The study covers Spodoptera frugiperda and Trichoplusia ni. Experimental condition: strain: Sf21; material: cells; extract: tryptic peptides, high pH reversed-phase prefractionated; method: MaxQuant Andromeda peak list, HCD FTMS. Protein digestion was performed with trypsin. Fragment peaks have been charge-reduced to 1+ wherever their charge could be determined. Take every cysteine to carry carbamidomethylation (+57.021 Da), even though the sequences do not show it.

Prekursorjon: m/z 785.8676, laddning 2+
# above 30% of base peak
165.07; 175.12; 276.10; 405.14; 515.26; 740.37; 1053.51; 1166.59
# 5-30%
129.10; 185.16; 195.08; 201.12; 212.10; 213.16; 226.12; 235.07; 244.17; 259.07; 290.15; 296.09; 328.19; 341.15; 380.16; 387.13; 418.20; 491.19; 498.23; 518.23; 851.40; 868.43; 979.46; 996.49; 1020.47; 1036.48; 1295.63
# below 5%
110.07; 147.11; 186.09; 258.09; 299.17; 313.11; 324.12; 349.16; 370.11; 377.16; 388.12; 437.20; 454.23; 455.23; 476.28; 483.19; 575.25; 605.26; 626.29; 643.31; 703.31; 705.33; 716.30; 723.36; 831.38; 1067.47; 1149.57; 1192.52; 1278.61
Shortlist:
- M[+15.9949]QELGQQPQPGADR, 99%
Molecular formula: C63H103N21O24S; Monoisotopic mass: 1569.7206 Da; Precursor mass error: +0.1 ppm; Intensity explained: 75%; Observed mass: 1569.721 Da; Residues the ladder does not order: M1-Q2, P8-Q9, G11-A12
Annotated peaks: 175.12 = y1 +R; 290.15 = y2 +D; 418.20 = y4 +GA; 515.26 = y5 +P; 740.37 = y7 +PQ; 868.43 = y8 +Q; 996.49 = y9 +Q; 1053.51 = y10 +G; 1166.59 = y11 +L; 1295.63 = y12 +E; 276.10 = b2 +M[+15.9949]Q; 405.14 = b3 +E; 518.23 = b4 +L; 575.25 = b5 +G; 703.31 = b6 +Q; 498.23 = y5-NH3; 626.29 = y6-NH3; 851.40 = y8-NH3; 979.46 = y9-NH3; 1036.48 = y10-NH3; 1149.57 = y11-NH3; 1278.61 = y12-NH3; 212.10 = b2-CH4SO; 259.07 = b2-NH3; 341.15 = b3-CH4SO; 387.13 = b3-H2O; 388.12 = b3-NH3; 454.23 = b4-CH4SO; 186.09 = internal-GQ; 226.12 = internal-QP; 299.17 = internal-LGQ